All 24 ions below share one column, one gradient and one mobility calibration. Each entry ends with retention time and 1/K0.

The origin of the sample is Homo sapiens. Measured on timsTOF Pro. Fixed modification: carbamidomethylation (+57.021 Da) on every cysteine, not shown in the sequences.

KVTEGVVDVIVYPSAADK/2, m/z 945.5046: 57.9 min, 1/K0 1.174
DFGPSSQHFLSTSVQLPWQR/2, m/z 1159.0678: 81.4 min, 1/K0 1.277
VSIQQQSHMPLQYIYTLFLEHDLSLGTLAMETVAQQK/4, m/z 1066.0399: 110.1 min, 1/K0 1.064
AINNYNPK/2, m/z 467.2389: 17.9 min, 1/K0 0.835
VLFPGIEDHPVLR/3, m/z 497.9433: 64.1 min, 1/K0 0.852
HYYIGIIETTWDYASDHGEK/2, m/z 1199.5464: 73.0 min, 1/K0 1.367
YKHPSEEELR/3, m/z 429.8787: 17.6 min, 1/K0 0.773
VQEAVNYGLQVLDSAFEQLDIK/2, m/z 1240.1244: 107.9 min, 1/K0 1.321
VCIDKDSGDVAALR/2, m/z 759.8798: 39.0 min, 1/K0 1.071
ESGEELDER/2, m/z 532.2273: 18.8 min, 1/K0 0.852
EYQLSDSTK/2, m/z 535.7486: 24.8 min, 1/K0 0.890
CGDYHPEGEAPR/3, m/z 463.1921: 19.5 min, 1/K0 0.854
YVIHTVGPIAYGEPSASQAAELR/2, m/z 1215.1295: 61.1 min, 1/K0 1.295
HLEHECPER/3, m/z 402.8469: 1.1 min, 1/K0 0.783
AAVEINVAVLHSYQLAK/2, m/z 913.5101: 66.8 min, 1/K0 1.222
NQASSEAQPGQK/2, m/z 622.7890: 0.7 min, 1/K0 0.893
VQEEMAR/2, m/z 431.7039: 13.5 min, 1/K0 0.797
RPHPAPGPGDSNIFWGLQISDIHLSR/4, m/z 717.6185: 74.6 min, 1/K0 0.957
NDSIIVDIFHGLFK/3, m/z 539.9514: 104.6 min, 1/K0 0.841
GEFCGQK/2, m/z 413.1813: 3.1 min, 1/K0 0.760
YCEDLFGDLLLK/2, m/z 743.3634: 90.2 min, 1/K0 1.022
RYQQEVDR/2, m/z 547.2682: 4.5 min, 1/K0 0.870
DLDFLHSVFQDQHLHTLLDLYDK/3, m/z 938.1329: 100.3 min, 1/K0 1.082
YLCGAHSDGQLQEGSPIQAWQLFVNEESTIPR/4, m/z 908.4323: 95.5 min, 1/K0 1.035